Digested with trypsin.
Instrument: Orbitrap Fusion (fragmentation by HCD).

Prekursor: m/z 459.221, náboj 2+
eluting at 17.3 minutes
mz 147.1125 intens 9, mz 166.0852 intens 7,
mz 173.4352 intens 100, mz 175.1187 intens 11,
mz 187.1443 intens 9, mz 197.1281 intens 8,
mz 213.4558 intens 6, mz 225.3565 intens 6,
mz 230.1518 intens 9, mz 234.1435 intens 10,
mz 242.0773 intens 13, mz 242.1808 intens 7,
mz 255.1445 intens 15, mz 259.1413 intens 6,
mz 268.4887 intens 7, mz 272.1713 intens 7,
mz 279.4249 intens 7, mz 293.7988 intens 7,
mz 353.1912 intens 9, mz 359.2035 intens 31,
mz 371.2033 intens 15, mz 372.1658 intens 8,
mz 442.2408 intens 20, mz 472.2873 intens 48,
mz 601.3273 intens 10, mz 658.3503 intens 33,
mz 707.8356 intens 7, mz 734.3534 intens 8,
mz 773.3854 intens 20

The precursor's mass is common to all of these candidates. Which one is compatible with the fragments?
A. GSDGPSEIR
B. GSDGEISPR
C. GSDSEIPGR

Best fit: B
b and y ions matched to peaks: 4 for A, 7 for B and 3 for C.

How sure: 0.99
Identified fragments:
472.2873: y4
658.3503: y6
359.2035: y3
773.3854: y7
255.1445: y2-NH3
242.0773: b3-H2O
175.1187: y1
601.3273: y5
272.1713: y2